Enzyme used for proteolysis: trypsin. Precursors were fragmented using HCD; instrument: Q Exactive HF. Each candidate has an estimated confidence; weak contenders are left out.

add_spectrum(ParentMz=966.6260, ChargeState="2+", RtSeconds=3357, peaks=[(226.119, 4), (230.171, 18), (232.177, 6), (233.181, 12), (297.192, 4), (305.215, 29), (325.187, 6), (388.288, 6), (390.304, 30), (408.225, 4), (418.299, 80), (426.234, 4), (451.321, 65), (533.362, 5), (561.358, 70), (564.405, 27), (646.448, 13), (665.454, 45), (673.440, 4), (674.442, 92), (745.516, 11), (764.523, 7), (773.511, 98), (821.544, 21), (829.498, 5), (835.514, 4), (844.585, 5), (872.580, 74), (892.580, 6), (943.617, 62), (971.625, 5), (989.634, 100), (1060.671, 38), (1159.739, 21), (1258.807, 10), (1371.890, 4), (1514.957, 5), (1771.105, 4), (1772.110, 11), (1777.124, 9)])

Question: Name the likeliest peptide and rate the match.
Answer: (+304.21)-IE(+14.02)LVVAPAGVTLK(+304.21)
ID confidence: probable, 90%

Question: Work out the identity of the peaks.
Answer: 226.119 int(PAG), 305.215 cleaved tag, 325.187 int(PAGV), 390.304 a1, 418.299 b1, 426.234 int(PAGVT), 451.321 y1, 533.362 a2, 561.358 b2, 564.405 y2, 646.448 a3, 665.454 y3, 674.442 b3, 745.516 a4, 764.523 y4, 773.511 b4, 821.544 y5, 844.585 a5, 872.580 b5, 892.580 y6, 943.617 b6, 971.625 y7-H2O, 989.634 y7, 1060.671 y8, 1159.739 y9, 1258.807 y10, 1371.890 y11, 1514.957 y12

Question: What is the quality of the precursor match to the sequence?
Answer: Against the calculated m/z of 966.6231, the error is +3.0 ppm.

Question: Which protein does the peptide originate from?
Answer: Inosine-5'-monophosphate dehydrogenase 1 (IMPDH1, P20839), residues 183 to 195.

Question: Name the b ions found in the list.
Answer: b1, b2, b3, b4, b5 and b6.